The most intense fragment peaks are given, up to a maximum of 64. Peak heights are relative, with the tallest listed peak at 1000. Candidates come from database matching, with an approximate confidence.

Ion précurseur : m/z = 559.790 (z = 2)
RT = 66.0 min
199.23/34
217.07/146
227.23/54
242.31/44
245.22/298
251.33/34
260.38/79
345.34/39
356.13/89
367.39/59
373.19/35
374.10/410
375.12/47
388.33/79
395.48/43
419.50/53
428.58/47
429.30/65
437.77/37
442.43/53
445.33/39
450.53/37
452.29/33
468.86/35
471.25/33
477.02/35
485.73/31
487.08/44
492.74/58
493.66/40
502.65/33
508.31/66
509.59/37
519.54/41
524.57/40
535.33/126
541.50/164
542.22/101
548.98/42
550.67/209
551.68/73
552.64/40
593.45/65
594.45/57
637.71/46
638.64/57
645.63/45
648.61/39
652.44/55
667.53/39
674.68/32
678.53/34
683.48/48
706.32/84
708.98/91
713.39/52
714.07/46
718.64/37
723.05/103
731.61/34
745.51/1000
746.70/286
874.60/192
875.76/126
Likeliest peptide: DEEPLFQLK (99%)
PTMs: none; Formula: C51H79N11O17; Theoretical neutral mass: 1117.5655 Da; Intensity explained: 58%; Cleavages seen: 6 of 8; Protein: Tumor necrosis factor ligand superfamily member 4 (TNFSF4, P23510); Taxon: Homo sapiens
Peak identities: 260.38 (y2); 388.33 (y3); 535.33 (y4); 648.61 (y5); 745.51 (y6); 874.60 (y7); 245.22 (b2); 374.10 (b3); 471.25 (b4); 227.23 (b2-H2O); 356.13 (b3-H2O); 713.39 (b6-H2O); 217.07 (a2); 550.67 (p-H2O^2); 375.12 (b3 M+1); 746.70 (y6 M+1); 875.76 (y7 M+1)

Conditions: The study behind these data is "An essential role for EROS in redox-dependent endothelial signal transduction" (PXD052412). Sample: Homo sapiens. The protein sample was treated with trypsin for digestion. Recorded with CID fragmentation (instrument: LTQ Orbitrap Elite). Expect fragment mass errors of up to 0.5 m/z.